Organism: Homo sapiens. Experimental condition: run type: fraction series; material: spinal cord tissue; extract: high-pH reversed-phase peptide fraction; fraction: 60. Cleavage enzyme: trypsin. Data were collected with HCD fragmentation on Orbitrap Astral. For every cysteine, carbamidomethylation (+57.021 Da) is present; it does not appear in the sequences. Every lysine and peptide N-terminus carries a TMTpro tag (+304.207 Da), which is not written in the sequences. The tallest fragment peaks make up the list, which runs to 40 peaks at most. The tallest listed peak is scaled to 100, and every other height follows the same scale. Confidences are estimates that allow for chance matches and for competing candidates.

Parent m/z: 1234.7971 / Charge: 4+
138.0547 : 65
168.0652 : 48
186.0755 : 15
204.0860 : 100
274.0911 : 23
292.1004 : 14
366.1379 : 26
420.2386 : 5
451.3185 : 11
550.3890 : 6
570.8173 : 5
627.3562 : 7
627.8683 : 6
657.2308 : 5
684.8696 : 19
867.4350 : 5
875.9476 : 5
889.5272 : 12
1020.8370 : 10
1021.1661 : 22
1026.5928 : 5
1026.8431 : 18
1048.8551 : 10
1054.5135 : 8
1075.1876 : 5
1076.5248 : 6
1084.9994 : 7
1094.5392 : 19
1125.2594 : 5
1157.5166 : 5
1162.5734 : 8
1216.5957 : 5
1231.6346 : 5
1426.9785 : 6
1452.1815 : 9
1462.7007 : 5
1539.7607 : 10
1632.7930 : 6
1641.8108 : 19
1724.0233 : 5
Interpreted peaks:
ox HexNAc: 204.0860
ox HexNAc fragment: 138.0547
ox HexNAc-2H2O: 168.0652
ox HexHexNAc: 366.1379
Y1+++: 1094.5392
b10++: 684.8696
Y0+++: 1026.8431
ox HexNAc-H2O: 186.0755
b6: 889.5272
y1: 451.3185
Y0++: 1539.7607
b9++: 627.3562
y2: 550.3890
b7: 1026.5928
b1: 420.2386
b13++: 867.4350
y8: 1231.6346
b8++: 570.8173
Match: DGSIVIHNLDYSDNGTFTCDVK plus an N-glycan near 1858 Da; its composition is open
Confidence: strong
Measured neutral mass: 4935.159 Da